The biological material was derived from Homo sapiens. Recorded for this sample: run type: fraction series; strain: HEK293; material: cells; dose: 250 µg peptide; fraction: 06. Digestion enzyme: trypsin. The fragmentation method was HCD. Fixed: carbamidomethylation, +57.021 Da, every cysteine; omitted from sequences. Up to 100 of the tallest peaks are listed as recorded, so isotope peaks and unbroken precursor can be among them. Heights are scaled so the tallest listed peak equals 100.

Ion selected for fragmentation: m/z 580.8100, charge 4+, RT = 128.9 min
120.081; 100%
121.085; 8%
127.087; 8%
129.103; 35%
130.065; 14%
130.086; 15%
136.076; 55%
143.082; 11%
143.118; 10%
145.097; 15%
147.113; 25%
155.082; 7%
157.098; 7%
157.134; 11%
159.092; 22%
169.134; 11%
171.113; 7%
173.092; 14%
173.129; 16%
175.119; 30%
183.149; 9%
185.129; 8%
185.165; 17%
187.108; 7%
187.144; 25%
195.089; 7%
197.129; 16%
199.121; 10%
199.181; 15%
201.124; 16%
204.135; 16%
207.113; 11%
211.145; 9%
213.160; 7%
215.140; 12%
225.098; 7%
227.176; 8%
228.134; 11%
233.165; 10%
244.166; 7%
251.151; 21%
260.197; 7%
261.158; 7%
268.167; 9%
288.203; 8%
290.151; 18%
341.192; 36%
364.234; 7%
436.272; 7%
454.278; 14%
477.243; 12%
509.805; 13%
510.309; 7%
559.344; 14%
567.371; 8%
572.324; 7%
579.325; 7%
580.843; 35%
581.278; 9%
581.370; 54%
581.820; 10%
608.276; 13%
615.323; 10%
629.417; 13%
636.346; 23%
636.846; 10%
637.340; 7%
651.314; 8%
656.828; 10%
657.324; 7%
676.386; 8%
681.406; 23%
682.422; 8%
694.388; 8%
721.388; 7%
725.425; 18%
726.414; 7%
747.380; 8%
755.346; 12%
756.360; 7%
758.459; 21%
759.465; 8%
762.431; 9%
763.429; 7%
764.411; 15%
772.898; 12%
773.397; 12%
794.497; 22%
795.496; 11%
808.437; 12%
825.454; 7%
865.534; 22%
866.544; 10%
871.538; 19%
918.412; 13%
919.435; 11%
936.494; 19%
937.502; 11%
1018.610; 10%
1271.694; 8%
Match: ATLIHSANQIN[+0.9840]GSFALNLIHGK - 90%
Modified residues: deamidation on N11
Formula: C103H166N30O31
Calculated mass: 2319.2335 Da
Bonds covered: 13 of 21
Source protein: Mdm2-binding protein (MTBP, Q96DY7)
Protein positions: 415-436
Protein's organism: Homo sapiens
Neutral mass: 2319.211 Da
Order not fixed by the main ion series: A1-T2, L3-A7, N11-F14
Fragment annotation: [(120.081, "imm(F)"), (121.085, "imm(F) isotope"), (129.103, "y1-H2O"), (130.086, "y1-NH3"), (145.097, "a2"), (147.113, "y1"), (155.082, "b2-H2O"), (173.092, "b2"), (187.108, "y2-NH3"), (204.135, "y2"), (268.167, "b3-H2O"), (341.192, "y3"), (364.234, "LIH internal"), (454.278, "y4"), (567.371, "y5"), (636.346, "y12++"), (636.846, "y12++ isotope"), (676.386, "b7-H2O"), (681.406, "y6"), (694.388, "b7"), (794.497, "y7"), (795.496, "y7 isotope"), (808.437, "b8"), (865.534, "y8"), (866.544, "y8 isotope"), (936.494, "b9"), (937.502, "b9 isotope"), (1271.694, "y12")]